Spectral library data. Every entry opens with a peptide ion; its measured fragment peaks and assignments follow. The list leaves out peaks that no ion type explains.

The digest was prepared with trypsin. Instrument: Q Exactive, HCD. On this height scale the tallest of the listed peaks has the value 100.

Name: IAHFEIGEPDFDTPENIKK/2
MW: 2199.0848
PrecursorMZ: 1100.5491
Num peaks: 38
209.103 10 internal AH
257.139 13 internal HF-CO
275.207 18 y2
285.134 26 internal HF
304.176 13 b3-H2O
322.187 100 b3
341.145 20 internal PEN
356.171 8 internal AHF
396.166 16 internal HFE-H2O
414.176 16 internal HFE
441.260 14 a4
454.229 12 internal PENI
469.255 24 b4
475.182 9 internal PDFD
485.214 12 internal AHFE
502.334 10 y4
527.259 9 internal HFEI
570.303 12 a5
598.298 65 b5
683.385 10 a6
711.380 29 b6
728.429 36 y6
768.403 12 b7
829.477 30 y7
897.445 34 b8
1091.573 14 y9
1303.652 44 y11
1304.655 46 y11 13C
1472.680 8 b13
1473.679 11 b13 13C
1489.716 33 y13
1490.719 38 y13 13C
1602.800 13 y14
1603.803 19 y14 13C
1731.843 10 y15
1732.844 17 y15 13C
1878.911 9 y16
1879.914 18 y16 13C
Match confidence: 0.99